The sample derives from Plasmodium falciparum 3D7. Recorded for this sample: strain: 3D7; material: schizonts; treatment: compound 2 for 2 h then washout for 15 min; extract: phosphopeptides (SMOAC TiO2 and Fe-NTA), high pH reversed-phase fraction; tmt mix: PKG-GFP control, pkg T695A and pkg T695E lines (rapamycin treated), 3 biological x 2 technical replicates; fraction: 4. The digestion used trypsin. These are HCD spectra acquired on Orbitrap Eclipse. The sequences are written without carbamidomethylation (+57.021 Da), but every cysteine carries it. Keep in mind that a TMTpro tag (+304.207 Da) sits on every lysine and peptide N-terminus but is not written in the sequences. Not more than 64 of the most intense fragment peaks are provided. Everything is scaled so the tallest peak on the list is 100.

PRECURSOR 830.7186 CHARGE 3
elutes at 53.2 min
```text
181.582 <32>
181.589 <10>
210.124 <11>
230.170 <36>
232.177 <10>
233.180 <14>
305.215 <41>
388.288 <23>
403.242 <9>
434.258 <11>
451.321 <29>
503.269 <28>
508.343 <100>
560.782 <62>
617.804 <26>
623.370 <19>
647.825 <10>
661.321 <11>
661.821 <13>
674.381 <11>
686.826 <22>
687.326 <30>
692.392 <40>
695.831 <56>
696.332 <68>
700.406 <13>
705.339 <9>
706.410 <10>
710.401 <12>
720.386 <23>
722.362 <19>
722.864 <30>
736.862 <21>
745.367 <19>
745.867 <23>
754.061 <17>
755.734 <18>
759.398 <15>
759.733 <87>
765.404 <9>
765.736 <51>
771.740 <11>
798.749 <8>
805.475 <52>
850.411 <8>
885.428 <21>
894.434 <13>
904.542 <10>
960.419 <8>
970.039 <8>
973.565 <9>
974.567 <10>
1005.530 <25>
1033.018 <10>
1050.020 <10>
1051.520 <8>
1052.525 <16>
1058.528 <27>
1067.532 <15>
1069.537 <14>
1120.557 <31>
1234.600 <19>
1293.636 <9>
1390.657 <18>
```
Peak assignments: {"y1": 451.32, "y2": 508.34, "y3": 623.37, "b1": 434.26, "b6": 1005.53, "b6 2+": 503.27, "b7": 1120.56, "b7 2+": 560.78, "b8": 1234.60, "b8 2+": 617.80, "b9 2+": 661.32, "y4-H3PO4": 692.39, "y5-H3PO4": 805.48, "y5-H3PO4 2+": 403.24, "y6-H3PO4": 904.54, "b3-NH3": 674.38, "b10-H3PO4": 1390.66, "b10-H3PO4 2+": 695.83, "b11-H3PO4 2+": 745.37, "intact tag": 305.22, "b9 2+ M+1": 661.82, "b10-H3PO4 2+ M+1": 696.33, "b11-H3PO4 2+ M+1": 745.87}
Potential peptides:
- ERTAQDDNSS(+79.97)VLS(+79.97)DGK - 98%
Modified residues: phosphorylation on S10 and phosphorylation on S13
Cleavages seen: 8 of 15
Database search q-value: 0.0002
Source protein: 26S proteasome regulatory subunit RPN2, putative (PF3D7_1466300, Q8IKH3)
Residues: 1012-1027
Species: Plasmodium falciparum
Stretches of unproven order: R2-D6, S10-S13